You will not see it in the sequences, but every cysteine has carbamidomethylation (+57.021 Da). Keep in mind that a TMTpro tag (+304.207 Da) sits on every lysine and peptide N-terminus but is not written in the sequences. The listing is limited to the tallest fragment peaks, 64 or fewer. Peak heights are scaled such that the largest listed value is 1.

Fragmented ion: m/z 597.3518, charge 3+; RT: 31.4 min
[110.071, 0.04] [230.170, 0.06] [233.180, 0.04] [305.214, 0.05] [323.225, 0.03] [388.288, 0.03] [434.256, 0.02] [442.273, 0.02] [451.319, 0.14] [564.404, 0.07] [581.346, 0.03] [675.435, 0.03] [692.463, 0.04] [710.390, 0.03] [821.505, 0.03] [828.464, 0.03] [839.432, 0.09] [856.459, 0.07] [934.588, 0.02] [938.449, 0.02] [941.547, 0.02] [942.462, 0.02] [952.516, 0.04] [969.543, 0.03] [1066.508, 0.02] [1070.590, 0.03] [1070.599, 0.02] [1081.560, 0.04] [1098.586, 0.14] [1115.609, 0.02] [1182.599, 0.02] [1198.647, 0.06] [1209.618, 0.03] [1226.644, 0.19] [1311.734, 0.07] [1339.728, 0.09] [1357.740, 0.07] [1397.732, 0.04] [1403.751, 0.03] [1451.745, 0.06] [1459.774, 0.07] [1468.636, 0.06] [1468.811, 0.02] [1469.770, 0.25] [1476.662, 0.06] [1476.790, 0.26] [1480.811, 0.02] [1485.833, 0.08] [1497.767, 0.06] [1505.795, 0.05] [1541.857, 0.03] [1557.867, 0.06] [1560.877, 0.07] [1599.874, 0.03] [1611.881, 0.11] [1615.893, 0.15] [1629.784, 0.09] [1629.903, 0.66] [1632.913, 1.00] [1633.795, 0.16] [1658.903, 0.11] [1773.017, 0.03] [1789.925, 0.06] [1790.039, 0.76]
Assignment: HREELEQLK
Estimated probability: 99%
PTMs: only the fixed ones
Chemical formula: C66[13C]14H134N18[15N]4O23
Calculated mass: 1789.0343 Da
Precursor mass error: -0.4 ppm
Cleavages seen: 6 of 8
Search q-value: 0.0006
Stretches of unproven order: R2-E4
Peaks accounted for:
  451.319 y1
  564.404 y2
  692.463 y3
  821.505 y4
  934.588 y5
  442.273 b1
  856.459 b4
  969.543 b5
  1098.586 b6
  1226.644 b7
  1339.728 b8
  675.435 y3-NH3
  581.346 b2-NH3
  710.390 b3-NH3
  839.432 b4-NH3
  952.516 b5-NH3
  1081.560 b6-NH3
  1209.618 b7-NH3
  828.464 a4
  941.547 a5
  1070.590 a6
  1198.647 a7
  1311.734 a8
  1790.039 precursor
  110.071 imm. H
  305.214 cleaved tag

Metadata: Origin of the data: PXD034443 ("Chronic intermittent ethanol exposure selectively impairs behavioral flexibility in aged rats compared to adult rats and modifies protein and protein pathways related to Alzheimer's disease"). Sample organism: Rattus norvegicus. The sample: material: hippocampus; time: aged (70 weeks old at start); tmt mix: ethanol gavage and water gavage rats; fraction: 19. Peptides were produced with trypsin as the protease. Instrument | Q Exactive HF.